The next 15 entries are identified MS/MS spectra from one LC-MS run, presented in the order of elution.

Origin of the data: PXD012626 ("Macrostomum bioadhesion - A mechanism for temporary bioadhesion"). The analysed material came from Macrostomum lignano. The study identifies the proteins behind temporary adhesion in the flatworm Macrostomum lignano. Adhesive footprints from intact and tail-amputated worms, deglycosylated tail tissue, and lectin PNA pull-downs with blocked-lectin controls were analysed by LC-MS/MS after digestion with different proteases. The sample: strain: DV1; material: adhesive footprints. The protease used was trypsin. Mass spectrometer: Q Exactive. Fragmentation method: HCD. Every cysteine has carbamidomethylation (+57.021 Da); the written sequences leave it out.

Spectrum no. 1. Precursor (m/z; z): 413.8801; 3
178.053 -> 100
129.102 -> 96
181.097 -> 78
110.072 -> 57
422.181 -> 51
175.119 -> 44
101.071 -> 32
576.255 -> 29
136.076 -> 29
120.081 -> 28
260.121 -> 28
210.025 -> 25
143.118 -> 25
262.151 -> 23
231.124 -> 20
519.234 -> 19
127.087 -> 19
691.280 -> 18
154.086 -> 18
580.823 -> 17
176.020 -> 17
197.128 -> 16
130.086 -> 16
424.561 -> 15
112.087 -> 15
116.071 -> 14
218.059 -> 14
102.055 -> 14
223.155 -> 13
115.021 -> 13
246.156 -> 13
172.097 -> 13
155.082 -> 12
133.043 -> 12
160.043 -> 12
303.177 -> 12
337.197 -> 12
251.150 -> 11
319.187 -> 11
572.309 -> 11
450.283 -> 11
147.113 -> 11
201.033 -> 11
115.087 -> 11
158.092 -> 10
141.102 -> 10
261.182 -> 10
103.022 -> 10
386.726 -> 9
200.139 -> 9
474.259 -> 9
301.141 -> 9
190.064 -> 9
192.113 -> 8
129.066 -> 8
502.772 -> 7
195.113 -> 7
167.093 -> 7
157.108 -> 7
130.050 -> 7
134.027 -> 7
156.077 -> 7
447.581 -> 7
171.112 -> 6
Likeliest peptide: AKHIVDGPCSR (confident, 99%)
Theoretical neutral mass: 1238.6190 Da; Order not fixed by the main ion series: A1-K2
Fragment assignments:
175.119 y1
262.151 y2
422.181 y3
519.234 y4
260.121 y4++
576.255 y5
691.280 y6
200.139 b2
337.197 b3
450.283 b4
157.108 y1-H2O
158.092 y1-NH3
319.187 b3-H2O
110.072 imm H
112.087 imm R-NH3
133.043 imm C(cam)

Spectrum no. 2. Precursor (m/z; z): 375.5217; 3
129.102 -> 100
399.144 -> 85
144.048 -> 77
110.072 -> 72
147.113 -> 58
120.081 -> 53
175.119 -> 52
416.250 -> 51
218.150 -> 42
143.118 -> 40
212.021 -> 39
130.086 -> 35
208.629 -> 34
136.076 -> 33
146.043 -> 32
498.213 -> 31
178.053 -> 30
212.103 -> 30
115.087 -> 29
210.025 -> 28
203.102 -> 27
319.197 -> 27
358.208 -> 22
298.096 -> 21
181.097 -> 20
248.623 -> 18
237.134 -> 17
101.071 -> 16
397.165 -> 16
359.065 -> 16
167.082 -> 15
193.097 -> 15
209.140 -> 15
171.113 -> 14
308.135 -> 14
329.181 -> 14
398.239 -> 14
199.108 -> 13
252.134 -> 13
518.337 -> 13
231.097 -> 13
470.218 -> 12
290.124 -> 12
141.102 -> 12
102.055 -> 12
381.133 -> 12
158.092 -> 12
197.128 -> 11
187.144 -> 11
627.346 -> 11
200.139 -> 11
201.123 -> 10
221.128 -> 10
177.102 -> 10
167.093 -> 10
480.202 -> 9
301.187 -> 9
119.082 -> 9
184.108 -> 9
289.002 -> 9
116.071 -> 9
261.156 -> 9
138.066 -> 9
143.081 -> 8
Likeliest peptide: TCHVPNPTAK (confident, 99%)
Theoretical neutral mass: 1123.5444 Da; Order not fixed by the main ion series: T1-H3, P5-N6
Fragment assignments:
147.113 y1
218.150 y2
319.197 y3
416.250 y4
208.629 y4++
627.346 y6
399.144 b3
498.213 b4
129.102 y1-H2O
130.086 y1-NH3
200.139 y2-H2O
201.123 y2-NH3
301.187 y3-H2O
398.239 y4-H2O
381.133 b3-H2O
480.202 b4-H2O
470.218 a4
397.165 internal CHV
110.072 imm H

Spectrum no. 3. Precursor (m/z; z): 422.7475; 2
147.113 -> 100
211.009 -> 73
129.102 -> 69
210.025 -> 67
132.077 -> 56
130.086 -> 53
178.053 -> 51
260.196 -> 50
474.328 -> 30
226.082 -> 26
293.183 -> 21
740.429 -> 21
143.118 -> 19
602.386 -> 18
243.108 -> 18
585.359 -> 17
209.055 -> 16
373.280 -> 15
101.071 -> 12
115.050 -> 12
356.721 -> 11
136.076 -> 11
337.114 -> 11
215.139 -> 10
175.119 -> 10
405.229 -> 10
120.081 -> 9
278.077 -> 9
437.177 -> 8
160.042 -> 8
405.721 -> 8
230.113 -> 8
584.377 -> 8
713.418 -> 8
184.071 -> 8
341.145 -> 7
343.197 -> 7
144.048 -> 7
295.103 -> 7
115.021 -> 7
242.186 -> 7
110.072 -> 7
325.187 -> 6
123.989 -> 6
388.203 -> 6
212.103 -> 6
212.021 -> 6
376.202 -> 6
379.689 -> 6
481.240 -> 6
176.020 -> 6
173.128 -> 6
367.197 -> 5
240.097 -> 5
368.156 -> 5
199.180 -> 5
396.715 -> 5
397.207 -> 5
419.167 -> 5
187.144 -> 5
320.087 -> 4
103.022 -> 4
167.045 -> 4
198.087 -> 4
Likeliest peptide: NQQTLLK (confident, 99%)
Theoretical neutral mass: 843.4814 Da; Order not fixed by the main ion series: N1-Q2
Fragment assignments:
147.113 y1
260.196 y2
373.280 y3
474.328 y4
602.386 y5
243.108 b2
129.102 y1-H2O
130.086 y1-NH3
242.186 y2-H2O
584.377 y5-H2O
585.359 y5-NH3
293.183 y5-NH3++
713.418 y6-NH3
356.721 y6-H2O++
226.082 b2-NH3
325.187 internal QTL-H2O
343.197 internal QTL
101.071 imm Q

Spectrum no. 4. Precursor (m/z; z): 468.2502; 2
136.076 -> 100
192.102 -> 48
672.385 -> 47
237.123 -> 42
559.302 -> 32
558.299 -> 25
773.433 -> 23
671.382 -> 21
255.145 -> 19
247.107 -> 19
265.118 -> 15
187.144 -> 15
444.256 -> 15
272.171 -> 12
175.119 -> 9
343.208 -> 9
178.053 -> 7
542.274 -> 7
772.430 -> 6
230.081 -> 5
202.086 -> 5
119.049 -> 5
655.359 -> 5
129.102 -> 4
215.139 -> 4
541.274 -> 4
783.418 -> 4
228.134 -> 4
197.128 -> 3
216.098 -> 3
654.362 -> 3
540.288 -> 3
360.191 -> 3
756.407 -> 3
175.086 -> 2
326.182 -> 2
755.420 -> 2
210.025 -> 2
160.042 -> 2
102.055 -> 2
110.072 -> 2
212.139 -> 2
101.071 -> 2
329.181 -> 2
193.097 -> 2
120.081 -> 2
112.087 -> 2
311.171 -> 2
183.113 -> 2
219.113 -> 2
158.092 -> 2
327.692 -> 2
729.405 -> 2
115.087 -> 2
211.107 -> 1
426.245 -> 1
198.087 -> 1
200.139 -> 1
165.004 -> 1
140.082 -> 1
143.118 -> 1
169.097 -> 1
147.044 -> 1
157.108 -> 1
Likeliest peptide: YTLNTAPR (confident, 99%)
Theoretical neutral mass: 934.4872 Da; Order not fixed by the main ion series: none
Fragment assignments:
175.119 y1
272.171 y2
343.208 y3
444.256 y4
558.299 y5
671.382 y6
772.430 y7
265.118 b2
157.108 y1-H2O
158.092 y1-NH3
255.145 y2-NH3
326.182 y3-NH3
426.245 y4-H2O
540.288 y5-H2O
541.274 y5-NH3
654.362 y6-NH3
247.107 b2-H2O
360.191 b3-H2O
237.123 a2
169.097 internal AP
187.144 internal TL-CO
197.128 internal TL-H2O
198.087 internal NT-H2O
200.139 internal LN-CO
215.139 internal TL
216.098 internal NT
228.134 internal LN
311.171 internal TLN-H2O
329.181 internal TLN
112.087 imm R-NH3
136.076 imm Y

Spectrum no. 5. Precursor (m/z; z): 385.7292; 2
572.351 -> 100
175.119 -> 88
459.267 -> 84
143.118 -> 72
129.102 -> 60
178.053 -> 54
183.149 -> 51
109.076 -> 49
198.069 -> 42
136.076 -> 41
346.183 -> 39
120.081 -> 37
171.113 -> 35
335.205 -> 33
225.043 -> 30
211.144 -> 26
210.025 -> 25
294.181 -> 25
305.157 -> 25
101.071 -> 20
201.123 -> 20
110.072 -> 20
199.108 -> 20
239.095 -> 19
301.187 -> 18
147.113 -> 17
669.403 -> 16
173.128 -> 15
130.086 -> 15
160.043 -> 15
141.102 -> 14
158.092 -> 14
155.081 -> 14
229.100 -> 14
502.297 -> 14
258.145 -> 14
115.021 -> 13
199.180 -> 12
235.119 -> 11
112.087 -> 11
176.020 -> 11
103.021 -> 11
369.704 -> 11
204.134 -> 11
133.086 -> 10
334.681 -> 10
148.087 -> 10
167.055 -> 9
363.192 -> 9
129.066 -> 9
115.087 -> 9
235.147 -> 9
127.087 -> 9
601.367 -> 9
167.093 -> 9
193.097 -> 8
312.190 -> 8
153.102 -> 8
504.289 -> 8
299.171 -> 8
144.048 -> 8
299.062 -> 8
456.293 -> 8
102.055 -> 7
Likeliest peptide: TPLLGNR (fairly confident, 95%)
Theoretical neutral mass: 769.4446 Da; Order not fixed by the main ion series: G5-N6
Fragment assignments:
175.119 y1
346.183 y3
459.267 y4
572.351 y5
669.403 y6
335.205 y6++
199.108 b2
312.190 b3
158.092 y1-NH3
294.181 b3-H2O
171.113 a2
112.087 imm R-NH3

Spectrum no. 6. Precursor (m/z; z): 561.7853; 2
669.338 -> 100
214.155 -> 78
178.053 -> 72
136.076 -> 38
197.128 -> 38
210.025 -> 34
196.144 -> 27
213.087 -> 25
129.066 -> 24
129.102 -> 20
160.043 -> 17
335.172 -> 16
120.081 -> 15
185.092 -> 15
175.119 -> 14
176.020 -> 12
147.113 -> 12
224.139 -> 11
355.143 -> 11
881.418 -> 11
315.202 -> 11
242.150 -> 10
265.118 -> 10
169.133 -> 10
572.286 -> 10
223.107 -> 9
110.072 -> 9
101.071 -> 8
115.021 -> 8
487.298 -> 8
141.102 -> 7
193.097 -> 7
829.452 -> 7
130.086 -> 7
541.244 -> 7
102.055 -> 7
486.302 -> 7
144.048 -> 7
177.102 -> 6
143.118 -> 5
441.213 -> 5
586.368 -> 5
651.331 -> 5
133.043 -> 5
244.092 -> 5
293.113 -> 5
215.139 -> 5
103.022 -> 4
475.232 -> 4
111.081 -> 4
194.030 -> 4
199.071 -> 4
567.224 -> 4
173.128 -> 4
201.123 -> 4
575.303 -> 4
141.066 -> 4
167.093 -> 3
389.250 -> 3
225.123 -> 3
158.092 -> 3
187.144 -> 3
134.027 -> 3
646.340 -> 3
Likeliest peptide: QIPDPPCPAK (confident, 99%)
Theoretical neutral mass: 1121.5539 Da; Order not fixed by the main ion series: Q1-I2, P3-D4, P8-A9
Fragment assignments:
147.113 y1
315.202 y3
475.232 y4
572.286 y5
669.338 y6
335.172 y6++
881.418 y8
441.213 y8++
242.150 b2
129.102 y1-H2O
130.086 y1-NH3
201.123 y2-NH3
224.139 b2-H2O
225.123 b2-NH3
101.071 a1
214.155 a2
355.143 internal PPC
567.224 internal PDPPC
133.043 imm C(cam)

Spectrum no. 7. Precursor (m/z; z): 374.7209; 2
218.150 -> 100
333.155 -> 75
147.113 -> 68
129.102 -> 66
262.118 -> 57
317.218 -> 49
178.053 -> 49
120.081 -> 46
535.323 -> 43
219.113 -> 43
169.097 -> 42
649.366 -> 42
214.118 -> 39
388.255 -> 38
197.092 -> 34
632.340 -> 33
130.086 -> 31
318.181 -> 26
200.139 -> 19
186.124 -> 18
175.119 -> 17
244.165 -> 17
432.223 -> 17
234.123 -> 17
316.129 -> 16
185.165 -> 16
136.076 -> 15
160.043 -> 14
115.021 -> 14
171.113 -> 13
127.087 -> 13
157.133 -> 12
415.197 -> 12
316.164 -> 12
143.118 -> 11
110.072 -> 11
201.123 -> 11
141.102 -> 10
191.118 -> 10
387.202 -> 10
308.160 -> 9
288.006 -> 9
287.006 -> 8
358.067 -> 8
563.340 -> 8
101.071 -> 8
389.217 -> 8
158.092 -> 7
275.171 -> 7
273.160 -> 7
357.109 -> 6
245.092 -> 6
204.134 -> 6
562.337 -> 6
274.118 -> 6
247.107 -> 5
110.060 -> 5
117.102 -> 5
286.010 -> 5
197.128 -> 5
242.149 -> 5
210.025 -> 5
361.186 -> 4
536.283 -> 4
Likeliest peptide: VNFAVAK (confident, 99%)
Theoretical neutral mass: 747.4279 Da; Order not fixed by the main ion series: none
Fragment assignments:
147.113 y1
218.150 y2
317.218 y3
388.255 y4
535.323 y5
649.366 y6
214.118 b2
361.186 b3
432.223 b4
129.102 y1-H2O
130.086 y1-NH3
200.139 y2-H2O
201.123 y2-NH3
632.340 y6-NH3
197.092 b2-NH3
415.197 b4-NH3
186.124 a2
143.118 internal AV-CO
171.113 internal AV
191.118 internal FA-CO
219.113 internal FA
234.123 internal NF-CO
242.149 internal AVA
262.118 internal NF
318.181 internal FAV
333.155 internal NFA
389.217 internal FAVA
120.081 imm F

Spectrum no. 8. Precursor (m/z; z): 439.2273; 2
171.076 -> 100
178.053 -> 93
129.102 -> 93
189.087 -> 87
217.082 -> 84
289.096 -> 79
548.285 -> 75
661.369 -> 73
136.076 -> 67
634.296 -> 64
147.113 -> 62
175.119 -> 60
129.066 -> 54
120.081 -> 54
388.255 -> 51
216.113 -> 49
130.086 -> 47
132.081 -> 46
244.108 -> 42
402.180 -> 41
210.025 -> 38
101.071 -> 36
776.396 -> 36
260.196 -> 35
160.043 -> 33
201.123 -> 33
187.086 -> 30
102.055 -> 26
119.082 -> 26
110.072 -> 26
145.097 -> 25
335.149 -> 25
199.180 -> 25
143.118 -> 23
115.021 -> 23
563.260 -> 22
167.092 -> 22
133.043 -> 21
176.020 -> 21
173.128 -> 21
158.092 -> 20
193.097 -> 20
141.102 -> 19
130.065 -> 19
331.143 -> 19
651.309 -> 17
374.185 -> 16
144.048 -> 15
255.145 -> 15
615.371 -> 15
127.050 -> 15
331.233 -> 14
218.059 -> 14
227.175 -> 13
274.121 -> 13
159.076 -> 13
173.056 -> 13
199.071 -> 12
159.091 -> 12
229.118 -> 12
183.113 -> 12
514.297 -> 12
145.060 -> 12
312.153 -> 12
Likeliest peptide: TDLCGALK (confident, 99%)
Theoretical neutral mass: 876.4375 Da; Order not fixed by the main ion series: none
Fragment assignments:
147.113 y1
260.196 y2
331.233 y3
388.255 y4
548.285 y5
661.369 y6
776.396 y7
217.082 b2
129.102 y1-H2O
130.086 y1-NH3
199.071 b2-H2O
312.153 b3-H2O
189.087 a2
289.096 internal CGA
331.143 internal LCG
402.180 internal LCGA
133.043 imm C(cam)

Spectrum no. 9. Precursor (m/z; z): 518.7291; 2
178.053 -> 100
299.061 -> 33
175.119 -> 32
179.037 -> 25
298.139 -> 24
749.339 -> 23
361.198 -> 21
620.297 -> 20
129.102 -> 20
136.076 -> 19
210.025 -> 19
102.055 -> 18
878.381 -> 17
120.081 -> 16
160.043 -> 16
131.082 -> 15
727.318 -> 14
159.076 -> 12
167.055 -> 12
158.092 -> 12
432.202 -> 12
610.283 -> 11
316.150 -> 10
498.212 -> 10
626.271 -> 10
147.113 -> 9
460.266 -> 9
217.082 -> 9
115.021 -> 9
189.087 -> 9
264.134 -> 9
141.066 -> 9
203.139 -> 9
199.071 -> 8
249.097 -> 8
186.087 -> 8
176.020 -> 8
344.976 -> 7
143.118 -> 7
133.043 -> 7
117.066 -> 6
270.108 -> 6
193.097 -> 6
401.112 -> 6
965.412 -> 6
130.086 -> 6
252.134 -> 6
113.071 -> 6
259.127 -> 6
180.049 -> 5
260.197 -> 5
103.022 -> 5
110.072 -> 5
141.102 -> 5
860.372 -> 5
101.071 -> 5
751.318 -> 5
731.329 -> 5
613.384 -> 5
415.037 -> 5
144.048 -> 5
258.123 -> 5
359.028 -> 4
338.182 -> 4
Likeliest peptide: ASEECVWR (confident, 99%)
Theoretical neutral mass: 1035.4444 Da; Order not fixed by the main ion series: none
Fragment assignments:
175.119 y1
361.198 y2
460.266 y3
620.297 y4
749.339 y5
878.381 y6
965.412 y7
159.076 b2
158.092 y1-NH3
731.329 y5-H2O
860.372 y6-H2O
141.066 b2-H2O
270.108 b3-H2O
131.082 a2
102.055 imm E
133.043 imm C(cam)

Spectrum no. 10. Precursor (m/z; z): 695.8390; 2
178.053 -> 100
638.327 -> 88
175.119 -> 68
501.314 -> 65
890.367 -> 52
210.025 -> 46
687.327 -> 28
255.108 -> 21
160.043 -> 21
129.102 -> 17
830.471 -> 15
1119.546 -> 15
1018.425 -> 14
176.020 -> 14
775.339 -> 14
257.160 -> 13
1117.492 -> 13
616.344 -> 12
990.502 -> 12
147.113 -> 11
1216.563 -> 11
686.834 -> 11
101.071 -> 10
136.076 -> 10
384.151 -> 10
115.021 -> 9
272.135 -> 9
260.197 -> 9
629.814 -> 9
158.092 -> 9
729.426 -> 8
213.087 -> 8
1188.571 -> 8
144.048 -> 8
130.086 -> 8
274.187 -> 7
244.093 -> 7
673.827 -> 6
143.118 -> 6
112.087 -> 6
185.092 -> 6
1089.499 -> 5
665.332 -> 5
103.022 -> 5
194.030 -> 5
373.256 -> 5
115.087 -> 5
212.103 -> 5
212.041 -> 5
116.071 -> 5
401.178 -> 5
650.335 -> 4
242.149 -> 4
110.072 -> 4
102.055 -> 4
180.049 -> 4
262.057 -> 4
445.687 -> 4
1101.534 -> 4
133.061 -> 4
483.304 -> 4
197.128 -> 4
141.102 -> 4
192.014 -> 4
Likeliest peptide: DRECTLDQVVR (confident, 99%)
Theoretical neutral mass: 1389.6671 Da; Order not fixed by the main ion series: none
Fragment assignments:
175.119 y1
274.187 y2
373.256 y3
501.314 y4
616.344 y5
729.426 y6
830.471 y7
990.502 y8
1119.546 y9
638.327 y10++
272.135 b2
401.178 b3
775.339 b6
890.367 b7
445.687 b7++
1018.425 b8
1117.492 b9
1216.563 b10
158.092 y1-NH3
257.160 y2-NH3
483.304 y4-H2O
1101.534 y9-H2O
629.814 y10-NH3++
255.108 b2-NH3
384.151 b3-NH3
1089.499 a9
1188.571 a10
686.834 prec-H2O++
687.327 prec-NH3++
244.093 internal DQ
101.071 imm Q
102.055 imm E
112.087 imm R-NH3

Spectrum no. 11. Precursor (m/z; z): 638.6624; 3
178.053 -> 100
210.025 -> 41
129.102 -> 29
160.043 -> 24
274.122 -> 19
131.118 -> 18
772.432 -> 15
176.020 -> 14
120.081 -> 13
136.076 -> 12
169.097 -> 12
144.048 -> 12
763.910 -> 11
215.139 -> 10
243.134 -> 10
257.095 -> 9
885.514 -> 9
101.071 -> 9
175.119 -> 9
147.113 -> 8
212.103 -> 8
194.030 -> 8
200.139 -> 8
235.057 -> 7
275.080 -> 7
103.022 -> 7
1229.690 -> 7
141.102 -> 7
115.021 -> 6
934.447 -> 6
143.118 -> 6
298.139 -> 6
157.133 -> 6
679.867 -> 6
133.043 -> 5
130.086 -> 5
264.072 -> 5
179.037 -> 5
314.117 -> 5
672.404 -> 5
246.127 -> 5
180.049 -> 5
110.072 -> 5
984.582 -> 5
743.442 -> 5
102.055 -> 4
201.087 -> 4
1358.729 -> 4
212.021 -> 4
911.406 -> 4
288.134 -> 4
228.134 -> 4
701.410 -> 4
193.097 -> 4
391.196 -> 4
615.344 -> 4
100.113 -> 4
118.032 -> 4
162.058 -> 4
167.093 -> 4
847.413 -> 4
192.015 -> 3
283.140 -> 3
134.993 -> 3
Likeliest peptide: LCNPAEGSTVLPRPSSTK (fairly confident, 90%)
Theoretical neutral mass: 1912.9677 Da; Order not fixed by the main ion series: L1-C2, P4-A5, G7-T9, P12-T17
Fragment assignments:
147.113 y1
772.432 y7
885.514 y8
984.582 y9
1229.690 y12
615.344 y12++
1358.729 y13
679.867 y13++
763.910 y15++
274.122 b2
129.102 y1-H2O
130.086 y1-NH3
246.127 a2
102.055 imm E
133.043 imm C(cam)

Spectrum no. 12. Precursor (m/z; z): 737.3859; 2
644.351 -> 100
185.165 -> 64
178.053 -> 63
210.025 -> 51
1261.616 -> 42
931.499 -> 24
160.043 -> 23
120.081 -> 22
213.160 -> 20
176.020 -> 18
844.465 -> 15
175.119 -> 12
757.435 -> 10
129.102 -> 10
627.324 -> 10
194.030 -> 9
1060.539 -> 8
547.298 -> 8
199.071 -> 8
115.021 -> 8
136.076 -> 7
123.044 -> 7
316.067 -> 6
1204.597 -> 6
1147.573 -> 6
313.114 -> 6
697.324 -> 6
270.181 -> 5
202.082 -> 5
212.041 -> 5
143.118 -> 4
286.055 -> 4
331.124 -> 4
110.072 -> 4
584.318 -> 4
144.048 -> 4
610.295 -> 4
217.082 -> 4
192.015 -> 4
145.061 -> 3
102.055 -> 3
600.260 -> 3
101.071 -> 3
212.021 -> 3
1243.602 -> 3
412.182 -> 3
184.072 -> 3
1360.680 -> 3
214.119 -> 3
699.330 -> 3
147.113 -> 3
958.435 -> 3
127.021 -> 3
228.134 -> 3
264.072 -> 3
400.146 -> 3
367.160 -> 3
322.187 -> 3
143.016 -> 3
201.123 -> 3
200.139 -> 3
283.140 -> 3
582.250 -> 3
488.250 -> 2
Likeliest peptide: IVGGSESSLPPQFR (confident, 99%)
Theoretical neutral mass: 1472.7623 Da; Order not fixed by the main ion series: P11-Q12
Fragment assignments:
175.119 y1
322.187 y2
547.298 y4
644.351 y5
757.435 y6
844.465 y7
931.499 y8
1060.539 y9
1147.573 y10
1204.597 y11
1261.616 y12
1360.680 y13
213.160 b2
270.181 b3
627.324 y5-NH3
1243.602 y12-H2O
699.330 b8-H2O
185.165 a2
145.061 internal GS
184.072 internal GGS-H2O
199.071 internal SE-H2O
201.123 internal SL
202.082 internal GGS
214.119 internal VGG
217.082 internal SE
331.124 internal GGSE
101.071 imm Q
102.055 imm E
120.081 imm F

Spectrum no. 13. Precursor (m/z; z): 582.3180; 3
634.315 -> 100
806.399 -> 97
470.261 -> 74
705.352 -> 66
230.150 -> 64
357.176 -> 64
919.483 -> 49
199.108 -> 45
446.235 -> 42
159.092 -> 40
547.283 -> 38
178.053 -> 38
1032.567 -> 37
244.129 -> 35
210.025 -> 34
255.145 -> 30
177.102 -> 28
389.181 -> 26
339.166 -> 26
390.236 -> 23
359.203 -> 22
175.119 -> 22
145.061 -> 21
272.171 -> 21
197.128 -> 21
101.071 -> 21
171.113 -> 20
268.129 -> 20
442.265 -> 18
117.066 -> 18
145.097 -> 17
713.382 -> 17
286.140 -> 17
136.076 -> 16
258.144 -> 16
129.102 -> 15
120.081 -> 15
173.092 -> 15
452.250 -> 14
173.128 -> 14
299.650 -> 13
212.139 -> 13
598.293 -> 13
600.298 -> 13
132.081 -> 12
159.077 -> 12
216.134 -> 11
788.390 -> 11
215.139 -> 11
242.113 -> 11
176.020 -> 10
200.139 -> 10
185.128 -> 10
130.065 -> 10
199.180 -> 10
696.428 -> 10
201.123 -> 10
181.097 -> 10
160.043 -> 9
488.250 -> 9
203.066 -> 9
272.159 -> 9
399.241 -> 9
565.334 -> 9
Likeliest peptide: SGVPTSAIIITASTSSPR (confident, 99%)
Theoretical neutral mass: 1743.9367 Da; Order not fixed by the main ion series: S1-G2, P4-A7
Fragment assignments:
175.119 y1
272.171 y2
359.203 y3
446.235 y4
547.283 y5
634.315 y6
705.352 y7
806.399 y8
919.483 y9
1032.567 y10
145.061 b2
244.129 b3
600.298 b7
713.382 b8
255.145 y2-NH3
788.390 y8-H2O
117.066 a2
216.134 a3
145.097 internal TA-CO
159.077 internal SA
171.113 internal PT-CO
173.092 internal TA
181.097 internal PT-H2O
185.128 internal AI
197.128 internal VP
199.108 internal PT
215.139 internal IT
268.129 internal PTS-H2O
272.159 internal SAI
286.140 internal PTS
357.176 internal PTSA
470.261 internal PTSAI

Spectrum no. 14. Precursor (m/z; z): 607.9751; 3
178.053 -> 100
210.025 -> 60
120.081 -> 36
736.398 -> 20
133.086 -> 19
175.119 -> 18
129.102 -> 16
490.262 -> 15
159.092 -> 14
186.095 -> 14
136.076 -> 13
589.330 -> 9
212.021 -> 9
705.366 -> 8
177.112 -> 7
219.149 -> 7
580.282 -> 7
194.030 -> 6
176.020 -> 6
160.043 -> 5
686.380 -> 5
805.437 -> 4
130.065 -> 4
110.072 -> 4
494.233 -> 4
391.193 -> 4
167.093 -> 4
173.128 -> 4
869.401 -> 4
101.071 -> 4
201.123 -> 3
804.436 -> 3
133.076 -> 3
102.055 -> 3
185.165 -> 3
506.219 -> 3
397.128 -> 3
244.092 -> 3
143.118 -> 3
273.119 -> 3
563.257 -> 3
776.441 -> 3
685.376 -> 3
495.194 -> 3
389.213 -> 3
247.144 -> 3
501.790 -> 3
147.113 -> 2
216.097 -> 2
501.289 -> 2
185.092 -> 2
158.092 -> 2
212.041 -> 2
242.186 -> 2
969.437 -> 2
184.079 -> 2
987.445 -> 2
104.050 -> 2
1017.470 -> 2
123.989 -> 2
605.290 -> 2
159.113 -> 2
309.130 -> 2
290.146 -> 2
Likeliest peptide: LKWDNENSVFVTVDR (confident, 99%)
Theoretical neutral mass: 1820.9057 Da; Order not fixed by the main ion series: L1-K2, W3-S8
Fragment assignments:
175.119 y1
290.146 y2
389.213 y3
490.262 y4
589.330 y5
736.398 y6
242.186 b2
987.445 b8
494.233 b8++
158.092 y1-NH3
273.119 y2-NH3
969.437 b8-H2O
102.055 imm E
120.081 imm F
159.092 imm W

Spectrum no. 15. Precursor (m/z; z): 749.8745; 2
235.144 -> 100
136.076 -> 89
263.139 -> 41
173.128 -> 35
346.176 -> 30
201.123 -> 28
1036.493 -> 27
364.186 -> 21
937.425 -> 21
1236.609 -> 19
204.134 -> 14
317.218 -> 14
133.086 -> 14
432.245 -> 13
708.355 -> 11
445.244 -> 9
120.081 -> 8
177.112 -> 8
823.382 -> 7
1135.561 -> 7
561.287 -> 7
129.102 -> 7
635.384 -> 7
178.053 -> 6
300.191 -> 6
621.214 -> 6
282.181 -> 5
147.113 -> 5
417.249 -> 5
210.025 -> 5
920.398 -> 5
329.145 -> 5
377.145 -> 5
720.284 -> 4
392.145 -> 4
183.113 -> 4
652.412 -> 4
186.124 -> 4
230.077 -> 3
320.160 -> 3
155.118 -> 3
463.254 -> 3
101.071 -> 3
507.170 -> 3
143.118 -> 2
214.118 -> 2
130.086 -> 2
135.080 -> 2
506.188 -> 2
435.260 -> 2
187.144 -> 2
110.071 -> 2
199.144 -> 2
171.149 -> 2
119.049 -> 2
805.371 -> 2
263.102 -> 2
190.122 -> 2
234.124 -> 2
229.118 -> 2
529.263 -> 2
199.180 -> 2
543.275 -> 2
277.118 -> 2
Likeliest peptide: YVTVVNDFEDLGK (confident, 99%)
Theoretical neutral mass: 1497.7351 Da; Order not fixed by the main ion series: Y1-V2
Fragment assignments:
147.113 y1
204.134 y2
317.218 y3
432.245 y4
561.287 y5
708.355 y6
823.382 y7
937.425 y8
1036.493 y9
1135.561 y10
1236.609 y11
263.139 b2
364.186 b3
463.254 b4
129.102 y1-H2O
130.086 y1-NH3
186.124 y2-H2O
300.191 y3-NH3
543.275 y5-H2O
805.371 y7-H2O
920.398 y8-NH3
346.176 b3-H2O
445.244 b4-H2O
235.144 a2
435.260 a4
171.149 internal VV-CO
173.128 internal VT-CO
183.113 internal VT-H2O
199.144 internal VV
201.123 internal VT
214.118 internal VN
229.118 internal DL
230.077 internal ND
263.102 internal DF
277.118 internal FE
329.145 internal VND
377.145 internal NDF
392.145 internal DFE
506.188 internal NDFE
507.170 internal DFED
120.081 imm F
136.076 imm Y